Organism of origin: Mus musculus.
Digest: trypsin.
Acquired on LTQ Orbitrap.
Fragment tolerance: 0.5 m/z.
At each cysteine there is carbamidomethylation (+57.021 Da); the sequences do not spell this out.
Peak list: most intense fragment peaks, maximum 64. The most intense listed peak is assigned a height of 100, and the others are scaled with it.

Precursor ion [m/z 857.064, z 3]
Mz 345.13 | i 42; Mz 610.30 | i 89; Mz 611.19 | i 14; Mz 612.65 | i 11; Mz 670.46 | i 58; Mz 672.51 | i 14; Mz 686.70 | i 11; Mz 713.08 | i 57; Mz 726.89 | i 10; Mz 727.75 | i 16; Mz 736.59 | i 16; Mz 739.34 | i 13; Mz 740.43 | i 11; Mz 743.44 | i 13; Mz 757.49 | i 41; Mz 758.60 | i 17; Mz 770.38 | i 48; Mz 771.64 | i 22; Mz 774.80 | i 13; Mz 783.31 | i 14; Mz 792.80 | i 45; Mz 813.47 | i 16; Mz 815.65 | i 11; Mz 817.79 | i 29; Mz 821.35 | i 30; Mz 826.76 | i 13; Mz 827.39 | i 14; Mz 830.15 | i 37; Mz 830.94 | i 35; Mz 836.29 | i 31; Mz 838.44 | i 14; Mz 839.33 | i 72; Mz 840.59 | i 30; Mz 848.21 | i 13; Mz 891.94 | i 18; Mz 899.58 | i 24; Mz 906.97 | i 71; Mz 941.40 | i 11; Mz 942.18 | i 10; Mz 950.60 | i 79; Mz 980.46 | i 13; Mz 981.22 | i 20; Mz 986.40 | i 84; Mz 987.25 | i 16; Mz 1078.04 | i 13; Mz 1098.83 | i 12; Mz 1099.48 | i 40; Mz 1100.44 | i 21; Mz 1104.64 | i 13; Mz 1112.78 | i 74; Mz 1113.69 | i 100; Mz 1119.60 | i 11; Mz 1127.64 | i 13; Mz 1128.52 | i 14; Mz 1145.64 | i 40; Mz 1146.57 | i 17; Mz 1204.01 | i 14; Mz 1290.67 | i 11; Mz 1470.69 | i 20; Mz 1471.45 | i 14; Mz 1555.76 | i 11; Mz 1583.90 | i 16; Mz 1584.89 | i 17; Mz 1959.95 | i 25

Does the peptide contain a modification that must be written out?
Yes; oxidation on M12.

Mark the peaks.
y3: 345.13
y6: 610.30
y7: 770.38
y8: 899.58
y10: 1099.48
y13^2: 713.08
y17^2: 906.97
y18^2: 950.60
y22^2: 1127.64
b7: 670.46
b8: 757.49
b10: 941.40
b12: 1145.64
b14^2: 686.70
b15: 1470.69
b16: 1583.90
b16^2: 792.80
b17^2: 836.29
b19: 1959.95
b22^2: 1112.78
b8-18: 739.34
b15-18^2: 726.89
b19^2 or b11-18: 980.46
y9 or y19^2: 986.40
y6 iso1: 611.19
b8 iso1: 758.60
y10 iso1: 1100.44
b12 iso1: 1146.57
b16 iso1: 1584.89

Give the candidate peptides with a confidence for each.
DLSGPEASPSGM[Oxidation]PEVLSECPPAPTK
Estimated confidence: 0.99
Also possible: none

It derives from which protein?
Protrudin (Zfyve27, Q3TXX3), residues 7 to 31.